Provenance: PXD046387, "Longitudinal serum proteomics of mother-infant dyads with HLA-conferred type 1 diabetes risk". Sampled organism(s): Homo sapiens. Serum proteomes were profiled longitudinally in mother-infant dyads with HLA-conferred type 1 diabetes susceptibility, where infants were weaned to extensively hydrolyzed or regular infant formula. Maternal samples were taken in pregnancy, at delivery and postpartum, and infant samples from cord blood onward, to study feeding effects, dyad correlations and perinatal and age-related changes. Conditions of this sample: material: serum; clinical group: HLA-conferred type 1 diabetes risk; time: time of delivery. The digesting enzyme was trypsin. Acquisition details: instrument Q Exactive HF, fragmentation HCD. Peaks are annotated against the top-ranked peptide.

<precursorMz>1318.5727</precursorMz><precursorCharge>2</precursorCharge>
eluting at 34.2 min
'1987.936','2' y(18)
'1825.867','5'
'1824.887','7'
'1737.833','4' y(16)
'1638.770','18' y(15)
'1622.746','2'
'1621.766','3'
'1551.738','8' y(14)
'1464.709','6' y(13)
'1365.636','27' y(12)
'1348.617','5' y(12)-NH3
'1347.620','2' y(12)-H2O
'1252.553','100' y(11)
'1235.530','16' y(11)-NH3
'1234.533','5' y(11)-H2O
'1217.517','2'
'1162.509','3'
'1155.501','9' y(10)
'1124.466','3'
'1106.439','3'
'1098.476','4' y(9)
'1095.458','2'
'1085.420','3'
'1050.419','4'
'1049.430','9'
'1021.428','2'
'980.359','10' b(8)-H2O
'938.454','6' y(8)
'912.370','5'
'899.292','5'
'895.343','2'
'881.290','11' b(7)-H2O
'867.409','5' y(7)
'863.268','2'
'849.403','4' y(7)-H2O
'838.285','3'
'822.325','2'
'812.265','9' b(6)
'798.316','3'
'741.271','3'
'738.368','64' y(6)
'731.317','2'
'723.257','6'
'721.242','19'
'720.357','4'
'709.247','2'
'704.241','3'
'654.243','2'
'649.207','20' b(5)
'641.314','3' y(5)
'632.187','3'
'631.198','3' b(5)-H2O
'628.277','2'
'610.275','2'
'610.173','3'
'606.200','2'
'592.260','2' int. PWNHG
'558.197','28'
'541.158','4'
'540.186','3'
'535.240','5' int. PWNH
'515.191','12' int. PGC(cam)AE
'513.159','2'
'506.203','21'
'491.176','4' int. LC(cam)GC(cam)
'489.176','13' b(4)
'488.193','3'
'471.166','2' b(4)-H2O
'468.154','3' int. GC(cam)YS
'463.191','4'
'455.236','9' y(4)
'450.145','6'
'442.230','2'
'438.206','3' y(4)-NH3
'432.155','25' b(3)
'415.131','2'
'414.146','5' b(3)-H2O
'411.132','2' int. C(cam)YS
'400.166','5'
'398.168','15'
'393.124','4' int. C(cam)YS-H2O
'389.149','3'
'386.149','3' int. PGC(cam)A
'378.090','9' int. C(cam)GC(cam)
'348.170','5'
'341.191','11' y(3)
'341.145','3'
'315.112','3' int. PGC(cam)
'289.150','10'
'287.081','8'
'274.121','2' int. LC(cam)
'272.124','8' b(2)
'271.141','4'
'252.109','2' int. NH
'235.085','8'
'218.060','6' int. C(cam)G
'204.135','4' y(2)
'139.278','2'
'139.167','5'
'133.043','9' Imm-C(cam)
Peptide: (carb)-DLC(cam)GC(cam)YSVSSVLPGC(cam)AEPWNHGK (0.90)
Mods: carbamylation on the N-terminus, carbamidomethylation on C3, carbamidomethylation on C5 and carbamidomethylation on C15
Chemical formula: C111H166N32O37S3
Calculated mass: 2635.1254 Da
Intensity explained: 64%
Protein match: Immunoglobulin heavy constant alpha 1 (IGHA1, P01876)
Residues: 178-200
Stretches of unproven order: D1-L2, G22-K23